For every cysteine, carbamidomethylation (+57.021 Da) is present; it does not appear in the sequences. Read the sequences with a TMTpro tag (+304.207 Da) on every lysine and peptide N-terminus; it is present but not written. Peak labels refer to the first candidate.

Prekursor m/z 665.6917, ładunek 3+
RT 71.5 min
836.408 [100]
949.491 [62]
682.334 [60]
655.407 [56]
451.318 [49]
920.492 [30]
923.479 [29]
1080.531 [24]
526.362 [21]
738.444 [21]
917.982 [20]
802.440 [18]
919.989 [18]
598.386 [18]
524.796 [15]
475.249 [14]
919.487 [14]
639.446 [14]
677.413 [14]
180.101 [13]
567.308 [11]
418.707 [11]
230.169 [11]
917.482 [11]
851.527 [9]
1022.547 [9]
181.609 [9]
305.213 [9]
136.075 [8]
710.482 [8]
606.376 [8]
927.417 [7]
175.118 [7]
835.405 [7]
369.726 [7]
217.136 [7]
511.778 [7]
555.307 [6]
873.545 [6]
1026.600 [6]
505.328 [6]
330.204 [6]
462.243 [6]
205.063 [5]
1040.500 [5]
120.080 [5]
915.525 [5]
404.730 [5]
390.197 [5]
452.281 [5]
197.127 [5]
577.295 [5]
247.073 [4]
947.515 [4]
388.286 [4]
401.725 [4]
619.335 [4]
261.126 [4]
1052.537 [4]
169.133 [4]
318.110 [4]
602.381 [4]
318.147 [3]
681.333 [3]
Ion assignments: imm. F 120.08; int. M[Oxidation]G 205.06; int. LM[Oxidation] 261.13; intact tag 305.21; int. LM[Oxidation]G 318.15; y4-CH4SO²⁺ 369.73; y4²⁺ 401.73; y1 451.32; b1 452.28; b2 567.31; y2 598.39; y3 655.41; b3 682.33; y4-CH4SO 738.44; y4 802.44; b5 836.41; y5-CH4SO 851.53; y5 915.53; b6 949.49; a7 1052.54; b7 1080.53
Possible identities:
#1 FDDPGLMLM[Oxidation]GFK (confidence 99%)
Modifications: oxidation on M9
Molecular formula: C79[13C]14H145N15[15N]4O24S2
Matched intensity: 54%
Cleavages seen: 10 of 11
Protein: X-ray repair cross-complementing protein 6 (XRCC6, P12956)
Protein's organism: Homo sapiens
Measured neutral mass: 1994.053 Da
Residues the ladder does not order: P4-G5

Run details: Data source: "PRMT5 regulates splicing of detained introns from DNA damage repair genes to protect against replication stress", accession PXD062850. Material from Homo sapiens was analysed. Sample conditions: material: Merkel cell carcinoma cells. Proteolytic enzyme: trypsin. Mass spectrometer: Orbitrap Eclipse. Fragmentation method: HCD.